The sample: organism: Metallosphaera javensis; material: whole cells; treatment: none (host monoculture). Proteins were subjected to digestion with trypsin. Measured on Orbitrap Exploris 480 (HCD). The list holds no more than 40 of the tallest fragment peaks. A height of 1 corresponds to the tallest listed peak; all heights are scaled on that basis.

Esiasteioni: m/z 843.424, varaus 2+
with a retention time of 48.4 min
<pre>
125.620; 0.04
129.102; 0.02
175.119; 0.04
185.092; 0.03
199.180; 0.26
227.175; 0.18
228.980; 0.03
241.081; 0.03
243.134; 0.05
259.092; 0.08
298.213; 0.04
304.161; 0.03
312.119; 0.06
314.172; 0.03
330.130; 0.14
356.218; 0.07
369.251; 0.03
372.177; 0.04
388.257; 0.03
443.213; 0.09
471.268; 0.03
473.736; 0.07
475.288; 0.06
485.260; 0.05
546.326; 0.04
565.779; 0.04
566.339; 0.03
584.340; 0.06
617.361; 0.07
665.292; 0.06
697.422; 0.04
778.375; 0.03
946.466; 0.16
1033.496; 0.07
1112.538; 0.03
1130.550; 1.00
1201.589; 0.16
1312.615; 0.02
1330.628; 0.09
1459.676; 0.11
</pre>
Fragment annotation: 175.119 = y1, 185.092 = internal-PS, 199.180 = a2, 227.175 = b2, 241.081 = internal-EE-H2O, 243.134 = internal-IE, 259.092 = internal-EE, 304.161 = y2, 312.119 = internal-EEA-H2O, 330.130 = internal-EEA, 356.218 = b3, 372.177 = internal-IEE, 443.213 = internal-IEEA, 473.736 = y8++, 485.260 = b4, 565.779 = y10++, 665.292 = y5, 778.375 = y6, 946.466 = y8, 1033.496 = y9, 1112.538 = y10-H2O, 1130.550 = y10, 1201.589 = y11, 1312.615 = y12-H2O, 1330.628 = y12, 1459.676 = y13
Sequence: LIEEAPSPAITMEER, probability 99%
Molecular formula: C72H120N18O26S
Explained intensity: 84%
Backbone bonds with an ion: 10 of 14
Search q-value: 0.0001
Residues whose order the peaks leave open: P8-A9, T11-E13